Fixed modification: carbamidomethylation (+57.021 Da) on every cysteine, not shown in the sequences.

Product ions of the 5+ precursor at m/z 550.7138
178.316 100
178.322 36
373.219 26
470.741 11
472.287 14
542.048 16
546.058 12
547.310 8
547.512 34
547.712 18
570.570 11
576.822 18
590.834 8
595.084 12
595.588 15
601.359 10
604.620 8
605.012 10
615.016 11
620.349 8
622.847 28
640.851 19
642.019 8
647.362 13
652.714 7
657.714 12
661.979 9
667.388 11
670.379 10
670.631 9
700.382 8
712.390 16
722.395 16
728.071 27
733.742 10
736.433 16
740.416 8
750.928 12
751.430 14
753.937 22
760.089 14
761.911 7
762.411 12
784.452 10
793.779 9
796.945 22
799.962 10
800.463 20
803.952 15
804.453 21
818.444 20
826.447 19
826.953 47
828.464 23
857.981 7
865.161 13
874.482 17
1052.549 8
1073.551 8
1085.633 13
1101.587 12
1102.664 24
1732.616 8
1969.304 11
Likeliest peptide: IHALNTELKDQLLAHPQIELVTPR - probable
Modified residues: none | Formula: C123H205N35O36 | Calculated mass: 2748.5286 Da | Bond coverage: 11 of 23 | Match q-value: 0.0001 | Neutral mass: 2748.533 Da | Order not shown by the fragments: I1-H2, A3-T6, L8-D10, A14-H15, P16-Q17, I18-E19, T22-R24
Fragment matches: 373.219 is y3+ +TPR, 472.287 is y4+ +V, 657.714 is y17+++, 622.847 is z11++, 799.962 is z14++ +QLL, 828.464 is z22+++, 722.395 is b19+++, 760.089 is b20+++ +L, 667.388 is c6+, 576.822 is c10++, 640.851 is c11++ +Q, 753.937 is c13++ +LL, 857.981 is c15++ +AH, 647.362 is c17+++ +PQ, 728.071 is c19+++ +IE, 874.482 is b8-H2O+, 547.310 is prec-NH3^5

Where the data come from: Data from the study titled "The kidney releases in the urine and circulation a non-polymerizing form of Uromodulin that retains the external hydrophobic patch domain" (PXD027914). Experimental condition: organism: Homo sapiens; method: Orbitrap Fusion Lumos, trypsin digest, EThcD. The digestion used trypsin. MS2 fragmentation method: EThcD.